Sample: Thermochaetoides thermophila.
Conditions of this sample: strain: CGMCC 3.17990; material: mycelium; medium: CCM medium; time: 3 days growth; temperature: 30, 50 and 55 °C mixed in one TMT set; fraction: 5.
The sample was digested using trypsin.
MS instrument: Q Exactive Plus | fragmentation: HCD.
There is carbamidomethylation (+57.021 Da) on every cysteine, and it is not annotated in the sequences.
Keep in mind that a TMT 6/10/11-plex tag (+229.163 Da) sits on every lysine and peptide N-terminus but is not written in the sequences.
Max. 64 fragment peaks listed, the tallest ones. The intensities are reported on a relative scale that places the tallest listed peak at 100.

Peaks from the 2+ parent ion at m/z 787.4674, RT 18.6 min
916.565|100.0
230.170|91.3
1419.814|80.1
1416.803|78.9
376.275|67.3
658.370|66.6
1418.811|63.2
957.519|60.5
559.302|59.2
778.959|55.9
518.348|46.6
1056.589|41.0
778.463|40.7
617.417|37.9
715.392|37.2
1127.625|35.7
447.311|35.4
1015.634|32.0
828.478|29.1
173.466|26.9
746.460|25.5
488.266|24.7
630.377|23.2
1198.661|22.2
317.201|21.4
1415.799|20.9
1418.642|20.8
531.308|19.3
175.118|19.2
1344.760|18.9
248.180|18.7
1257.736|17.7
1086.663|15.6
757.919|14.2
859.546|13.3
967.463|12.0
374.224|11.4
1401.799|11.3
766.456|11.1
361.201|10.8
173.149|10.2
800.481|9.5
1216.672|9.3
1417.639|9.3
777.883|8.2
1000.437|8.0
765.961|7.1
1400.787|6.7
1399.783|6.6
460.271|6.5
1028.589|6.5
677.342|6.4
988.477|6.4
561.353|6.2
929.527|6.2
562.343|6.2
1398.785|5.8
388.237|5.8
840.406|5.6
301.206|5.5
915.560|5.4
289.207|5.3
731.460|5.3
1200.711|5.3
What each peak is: tag ion = 230.170, a(1) = 289.207, b(1) = 317.201, b(2) = 374.224, y(1) = 376.275, y(2) = 447.311, a(3) = 460.271, b(3) = 488.266, y(3) = 518.348, a(4) = 531.308, b(4) = 559.302, y(4) = 617.417, a(5) = 630.377, b(5) = 658.370, b(6) = 715.392, y(5) = 746.460, precursor-H2O²⁺ = 778.463, precursor-NH3²⁺ = 778.959, a(7) = 800.481, b(7) = 828.478, y(6) = 859.546, y(7) = 916.565, a(8) = 929.527, b(8) = 957.519, y(8) = 1015.634, a(9) = 1028.589, b(9) = 1056.589, y(9) = 1086.663, b(10) = 1127.625, b(11) = 1198.661, y(10) = 1200.711, y(11) = 1257.736
Proposed peptides:
1. SGNAVGLEVAAK (prob. 0.99)
PTMs: only the fixed ones
Formula: C63[13C]8H122N16[15N]2O21
Calculated monoisotopic mass: 1572.9241 Da
Precursor mass error: -2.4 ppm
Explained intensity: 67%
Bonds covered: 11 of 11
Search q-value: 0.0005
Source protein: Mitochondrial outer membrane protein porin (CTHT_0063120, G0SEB1)